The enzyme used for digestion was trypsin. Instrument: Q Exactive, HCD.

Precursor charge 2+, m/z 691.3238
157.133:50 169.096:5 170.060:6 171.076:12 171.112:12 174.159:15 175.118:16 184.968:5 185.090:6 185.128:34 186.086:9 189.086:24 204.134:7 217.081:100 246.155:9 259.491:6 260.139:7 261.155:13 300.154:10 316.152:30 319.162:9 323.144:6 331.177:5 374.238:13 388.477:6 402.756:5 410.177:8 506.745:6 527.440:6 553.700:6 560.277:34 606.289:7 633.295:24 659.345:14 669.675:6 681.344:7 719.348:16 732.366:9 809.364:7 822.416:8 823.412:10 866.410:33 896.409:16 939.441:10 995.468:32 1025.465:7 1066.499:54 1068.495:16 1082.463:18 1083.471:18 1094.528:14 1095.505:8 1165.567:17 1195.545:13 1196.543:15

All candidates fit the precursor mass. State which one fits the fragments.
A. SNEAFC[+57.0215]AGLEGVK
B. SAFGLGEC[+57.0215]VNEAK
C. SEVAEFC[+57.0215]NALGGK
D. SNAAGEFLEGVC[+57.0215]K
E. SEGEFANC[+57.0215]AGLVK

C = SEVAEFC[+57.0215]NALGGK.

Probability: 99%
Ion assignments:
204.13,y2
261.16,y3
374.24,y4
719.35,y7
866.41,y8
995.47,y9
1066.50,y10
1165.57,y11
217.08,b2
316.15,b3
189.09,a2
300.15,internal-EVA